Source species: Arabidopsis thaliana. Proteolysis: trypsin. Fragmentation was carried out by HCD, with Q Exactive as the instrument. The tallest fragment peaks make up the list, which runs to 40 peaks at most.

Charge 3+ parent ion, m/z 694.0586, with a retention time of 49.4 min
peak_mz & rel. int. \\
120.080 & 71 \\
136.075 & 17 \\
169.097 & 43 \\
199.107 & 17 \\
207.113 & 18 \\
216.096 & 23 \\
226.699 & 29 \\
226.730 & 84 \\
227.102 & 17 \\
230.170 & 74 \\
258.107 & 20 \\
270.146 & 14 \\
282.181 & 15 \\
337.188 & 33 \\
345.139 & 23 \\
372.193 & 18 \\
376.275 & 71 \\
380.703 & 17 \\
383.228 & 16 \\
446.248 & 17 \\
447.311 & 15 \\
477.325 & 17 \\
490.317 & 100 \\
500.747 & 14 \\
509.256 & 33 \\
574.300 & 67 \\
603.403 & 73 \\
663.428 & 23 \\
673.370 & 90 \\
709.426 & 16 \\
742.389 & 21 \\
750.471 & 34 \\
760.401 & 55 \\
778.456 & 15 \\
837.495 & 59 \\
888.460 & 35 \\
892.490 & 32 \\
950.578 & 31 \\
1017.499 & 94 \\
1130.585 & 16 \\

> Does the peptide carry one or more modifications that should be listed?
Yes. Present: a TMT 6/10/11-plex tag on the N-terminus and a TMT 6/10/11-plex tag on K14.

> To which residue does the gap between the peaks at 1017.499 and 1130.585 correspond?
Gap of 113.086 observed, consistent with residue mass 113.084 for leucine or isoleucine (L/I).

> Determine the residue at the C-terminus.
K, lysine.

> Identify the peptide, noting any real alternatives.
- (tmt)-SEQVSQEILSFLNK(tmt) | 0.99

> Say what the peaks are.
{"120.080": "F immonium", "216.096": "internal SQ", "230.170": "tag ion", "258.107": "internal EQ", "345.139": "internal SQE", "376.275": "y(1)", "446.248": "b(2)", "490.317": "y(2)", "574.300": "b(3)", "603.403": "y(3)", "673.370": "b(4)", "742.389": "b(5)-18", "750.471": "y(4)", "760.401": "b(5)", "837.495": "y(5)", "888.460": "b(6)", "950.578": "y(6)", "1017.499": "b(7)", "1130.585": "b(8)"}